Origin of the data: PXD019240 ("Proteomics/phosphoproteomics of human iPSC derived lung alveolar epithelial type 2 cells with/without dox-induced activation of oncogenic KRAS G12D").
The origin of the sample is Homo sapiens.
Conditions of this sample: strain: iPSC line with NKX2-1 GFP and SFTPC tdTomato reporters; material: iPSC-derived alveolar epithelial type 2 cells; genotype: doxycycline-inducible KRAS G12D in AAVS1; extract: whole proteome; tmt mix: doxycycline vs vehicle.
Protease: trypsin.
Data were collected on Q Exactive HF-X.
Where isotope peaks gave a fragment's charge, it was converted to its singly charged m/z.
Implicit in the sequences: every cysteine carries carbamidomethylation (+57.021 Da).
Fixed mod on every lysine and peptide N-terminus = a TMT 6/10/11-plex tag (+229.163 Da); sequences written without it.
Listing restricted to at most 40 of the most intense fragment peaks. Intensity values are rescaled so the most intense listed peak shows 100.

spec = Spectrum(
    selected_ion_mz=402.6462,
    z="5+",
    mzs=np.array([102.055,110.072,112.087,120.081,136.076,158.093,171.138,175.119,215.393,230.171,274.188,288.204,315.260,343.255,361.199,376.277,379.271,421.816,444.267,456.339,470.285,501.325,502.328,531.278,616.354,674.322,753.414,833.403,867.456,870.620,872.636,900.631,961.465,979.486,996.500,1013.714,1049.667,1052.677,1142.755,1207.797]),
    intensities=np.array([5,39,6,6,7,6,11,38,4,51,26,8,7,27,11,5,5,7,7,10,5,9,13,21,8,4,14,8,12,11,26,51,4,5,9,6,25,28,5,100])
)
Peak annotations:
| m/z | ion |
|---|---|
| 175.119 | y1 |
| 616.354 | y5 |
| 753.414 | y6 |
| 867.456 | y7 |
| 996.500 | y8 |
| 343.255 | b1 |
| 456.339 | b2 |
| 900.631 | b4 |
| 1013.714 | b5 |
| 1142.755 | b6 |
| 158.093 | y1-NH3 |
| 470.285 | y4-NH3 |
| 315.260 | a1 |
| 872.636 | a4 |
| 102.055 | immonium E |
| 110.072 | immonium H |
| 112.087 | immonium R-NH3 |
| 230.171 | tag ion |
Sequence: IISKIENHEGVRR
Est. probability: 0.99
Next best: nothing close
PTMs: only the fixed ones; Chemical formula: C82[13C]8H155N25[15N]2O24; Mass error: -0.1 ppm; Matched intensity: 50%; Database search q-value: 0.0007; Species: Homo sapiens; Observed mass: 2008.195 Da; Residues whose order the peaks leave open: S3-K4, E9-R12